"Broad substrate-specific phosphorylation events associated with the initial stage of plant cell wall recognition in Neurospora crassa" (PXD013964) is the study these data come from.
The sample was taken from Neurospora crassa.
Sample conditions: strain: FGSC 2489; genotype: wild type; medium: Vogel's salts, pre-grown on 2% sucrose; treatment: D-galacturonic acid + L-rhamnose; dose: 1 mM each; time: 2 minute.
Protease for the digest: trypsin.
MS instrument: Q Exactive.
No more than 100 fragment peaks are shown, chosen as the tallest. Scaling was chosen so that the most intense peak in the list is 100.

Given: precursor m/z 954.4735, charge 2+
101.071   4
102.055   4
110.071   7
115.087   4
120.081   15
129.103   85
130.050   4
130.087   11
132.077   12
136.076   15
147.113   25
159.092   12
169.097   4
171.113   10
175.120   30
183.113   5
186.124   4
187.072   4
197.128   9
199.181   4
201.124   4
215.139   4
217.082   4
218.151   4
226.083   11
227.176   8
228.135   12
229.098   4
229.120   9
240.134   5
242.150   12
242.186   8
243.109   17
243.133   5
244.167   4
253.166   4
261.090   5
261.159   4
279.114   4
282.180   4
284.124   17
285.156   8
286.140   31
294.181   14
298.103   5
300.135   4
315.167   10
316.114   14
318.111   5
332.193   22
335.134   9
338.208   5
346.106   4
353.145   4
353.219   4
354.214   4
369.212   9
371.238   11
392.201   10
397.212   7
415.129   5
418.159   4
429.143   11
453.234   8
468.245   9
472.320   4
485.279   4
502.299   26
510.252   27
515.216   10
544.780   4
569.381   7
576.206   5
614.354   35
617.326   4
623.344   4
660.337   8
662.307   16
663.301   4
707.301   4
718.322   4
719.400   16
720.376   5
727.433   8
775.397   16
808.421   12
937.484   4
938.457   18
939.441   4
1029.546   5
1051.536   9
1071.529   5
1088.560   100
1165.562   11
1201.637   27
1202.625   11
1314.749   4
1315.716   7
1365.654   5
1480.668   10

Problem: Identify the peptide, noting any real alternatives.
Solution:
- EGEMFLLPGNTPHNPVR (confidence 0.99)

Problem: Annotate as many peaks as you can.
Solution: a1 at 102.055; imm H at 110.071; imm F at 120.081; y1 at 175.120; b2 at 187.072; b3-H2O at 298.103; b3 at 316.114; internal-GEM at 318.111; y3-NH3 at 354.214; y3 at 371.238; internal-MFL at 392.201; b4-H2O at 429.143; y4 at 485.279; y10++ at 544.780; b5-H2O at 576.206; b6 at 707.301; y6 at 719.400; y10-NH3 at 1071.529; y10 at 1088.560; y11 at 1201.637; y12 at 1314.749

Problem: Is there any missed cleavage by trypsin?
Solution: Count: 0.

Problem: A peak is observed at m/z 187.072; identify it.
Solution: m/z 187.072 represents b2, namely the first 2 residues (EG), charge 1+.

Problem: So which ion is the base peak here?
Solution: The signal at m/z 1088.560 is annotated y10: the last 10 residues (PGNTPHNPVR), charge 1+.

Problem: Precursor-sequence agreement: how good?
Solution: Calculated m/z 954.4753 implies an error of -1.8 ppm.